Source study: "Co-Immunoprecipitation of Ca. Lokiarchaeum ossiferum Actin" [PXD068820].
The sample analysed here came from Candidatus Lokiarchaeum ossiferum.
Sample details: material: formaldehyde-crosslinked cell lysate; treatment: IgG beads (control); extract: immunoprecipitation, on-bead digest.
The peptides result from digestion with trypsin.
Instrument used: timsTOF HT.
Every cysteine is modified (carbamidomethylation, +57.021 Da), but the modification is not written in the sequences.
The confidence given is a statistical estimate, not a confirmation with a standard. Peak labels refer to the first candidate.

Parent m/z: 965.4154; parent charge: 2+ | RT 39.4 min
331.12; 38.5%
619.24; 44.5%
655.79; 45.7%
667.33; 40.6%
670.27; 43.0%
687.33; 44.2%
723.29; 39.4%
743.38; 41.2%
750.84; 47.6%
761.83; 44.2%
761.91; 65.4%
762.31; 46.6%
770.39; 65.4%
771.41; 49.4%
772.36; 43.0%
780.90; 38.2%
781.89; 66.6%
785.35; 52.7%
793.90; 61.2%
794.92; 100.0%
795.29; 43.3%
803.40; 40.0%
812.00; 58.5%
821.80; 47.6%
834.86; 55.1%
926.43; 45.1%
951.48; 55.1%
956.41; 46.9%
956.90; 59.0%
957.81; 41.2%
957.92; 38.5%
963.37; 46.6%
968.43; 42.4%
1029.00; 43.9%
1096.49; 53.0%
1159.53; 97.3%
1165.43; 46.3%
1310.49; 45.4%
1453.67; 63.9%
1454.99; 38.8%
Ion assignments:
* 1096.49 = y9
* 834.86 = y14^2
* 963.37 = b8
* 956.41 = prec-18^2
* 956.90 = prec-17^2
Sequences that fit:
- CTSEDLQEAFETTNER (60%)